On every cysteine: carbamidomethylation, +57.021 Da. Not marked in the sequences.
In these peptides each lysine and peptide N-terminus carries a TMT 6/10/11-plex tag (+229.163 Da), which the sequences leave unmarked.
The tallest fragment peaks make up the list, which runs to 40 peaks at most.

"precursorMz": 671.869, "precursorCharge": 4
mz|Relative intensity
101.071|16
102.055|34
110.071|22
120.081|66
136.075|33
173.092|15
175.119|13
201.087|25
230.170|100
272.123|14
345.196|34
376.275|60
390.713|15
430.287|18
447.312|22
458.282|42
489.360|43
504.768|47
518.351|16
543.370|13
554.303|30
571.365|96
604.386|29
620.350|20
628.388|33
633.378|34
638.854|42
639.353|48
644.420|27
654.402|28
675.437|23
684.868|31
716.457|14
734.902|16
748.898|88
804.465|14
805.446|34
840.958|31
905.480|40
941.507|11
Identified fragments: y2 (489.36); y3 (604.39); y5 (804.47); b9^2 (620.35); b10^2 (684.87); b11^2 (748.90); b12^2 (805.45); b13^2 (840.96); b14^2 (905.48); internal-AEA (272.12); Imm-Q (101.07); Imm-E (102.06); cleaved tag (230.17)
ID: ELSAERPLNEQIAEAEADKI (secure)
Mods: only the fixed ones
Formula: C110[13C]8H196N28[15N]2O40
Bonds covered: 9 of 19
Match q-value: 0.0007
Observed mass: 2683.447 Da
Peptide ends: one end was not made by the enzyme

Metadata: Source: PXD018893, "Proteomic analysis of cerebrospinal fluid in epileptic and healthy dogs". The sample under study is from Canis lupus familiaris. Experimental condition: material: cerebrospinal fluid. Proteolysis was carried out with trypsin. Measured on Q Exactive Plus.